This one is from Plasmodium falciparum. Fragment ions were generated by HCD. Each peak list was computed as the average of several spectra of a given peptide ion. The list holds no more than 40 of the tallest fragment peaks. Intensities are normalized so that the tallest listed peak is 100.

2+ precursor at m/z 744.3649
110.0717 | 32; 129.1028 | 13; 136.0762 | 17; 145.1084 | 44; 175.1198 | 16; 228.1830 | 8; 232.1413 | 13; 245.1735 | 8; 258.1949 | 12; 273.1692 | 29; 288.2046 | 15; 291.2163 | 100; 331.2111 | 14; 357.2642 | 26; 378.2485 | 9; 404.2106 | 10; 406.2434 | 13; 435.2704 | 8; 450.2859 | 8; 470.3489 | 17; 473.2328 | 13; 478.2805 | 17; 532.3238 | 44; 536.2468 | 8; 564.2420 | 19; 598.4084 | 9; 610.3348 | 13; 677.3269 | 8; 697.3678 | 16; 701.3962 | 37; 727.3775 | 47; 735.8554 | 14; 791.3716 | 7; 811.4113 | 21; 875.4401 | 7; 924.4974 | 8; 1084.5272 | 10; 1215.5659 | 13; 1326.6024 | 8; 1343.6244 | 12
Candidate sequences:
- (+144.10)-QMC(+57.02)INSGFDK(+144.10) [high]
Chemical formula: C57[13C]6H102N16[15N]2O19S2; Calculated monoisotopic mass: 1486.7152 Da; Share of listed intensity explained: 46%; Order taken from the database: G7-F8
Labelled peaks: 145.11 -> tag ion, 245.17 -> a1, 273.17 -> b1, 291.22 -> y1, 404.21 -> b2, 406.24 -> y2, 536.25 -> a3, 564.24 -> b3, 610.33 -> y4, 677.33 -> b4, 697.37 -> y5, 735.86 -> precursor-NH3^2, 791.37 -> b5, 811.41 -> y6, 924.50 -> y7, 1084.53 -> y8, 1215.57 -> y9